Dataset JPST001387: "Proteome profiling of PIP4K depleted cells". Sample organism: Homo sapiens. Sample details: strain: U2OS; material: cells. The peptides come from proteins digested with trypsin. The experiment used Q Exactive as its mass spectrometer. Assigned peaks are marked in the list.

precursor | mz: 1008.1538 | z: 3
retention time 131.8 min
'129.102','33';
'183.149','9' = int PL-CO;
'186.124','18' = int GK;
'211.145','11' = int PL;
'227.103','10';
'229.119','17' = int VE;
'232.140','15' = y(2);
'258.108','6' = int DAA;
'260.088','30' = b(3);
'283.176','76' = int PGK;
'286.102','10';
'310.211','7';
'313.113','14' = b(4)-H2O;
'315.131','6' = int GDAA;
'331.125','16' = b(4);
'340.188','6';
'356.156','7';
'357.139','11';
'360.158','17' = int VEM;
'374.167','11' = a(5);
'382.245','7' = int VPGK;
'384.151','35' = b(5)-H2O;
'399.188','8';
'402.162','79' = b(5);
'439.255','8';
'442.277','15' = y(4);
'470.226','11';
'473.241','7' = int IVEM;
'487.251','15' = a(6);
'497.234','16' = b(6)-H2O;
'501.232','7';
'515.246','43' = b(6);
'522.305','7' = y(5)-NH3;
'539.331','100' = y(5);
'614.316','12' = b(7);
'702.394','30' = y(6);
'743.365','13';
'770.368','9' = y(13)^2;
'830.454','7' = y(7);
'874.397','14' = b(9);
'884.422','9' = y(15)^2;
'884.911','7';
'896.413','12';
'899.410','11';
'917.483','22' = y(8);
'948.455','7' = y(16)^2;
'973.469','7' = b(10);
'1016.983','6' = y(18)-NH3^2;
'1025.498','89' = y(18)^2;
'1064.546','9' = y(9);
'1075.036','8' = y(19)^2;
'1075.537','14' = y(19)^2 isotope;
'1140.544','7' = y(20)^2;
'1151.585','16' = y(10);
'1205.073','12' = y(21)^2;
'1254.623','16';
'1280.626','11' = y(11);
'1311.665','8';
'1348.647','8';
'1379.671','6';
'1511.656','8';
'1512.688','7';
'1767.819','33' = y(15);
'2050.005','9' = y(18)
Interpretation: SGDAAIVEMVPGKPMC(+57.02)VESFSQYPPLGR (confidence 99%)
Share of listed intensity explained: 81%; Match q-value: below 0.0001; Protein match: Elongation factor 1-alpha 2 (EEF1A2, Q05639); Stretches of unproven order: S1-D3, P11-G12, P14-M15, C16-V17, P25-L26, G27-R28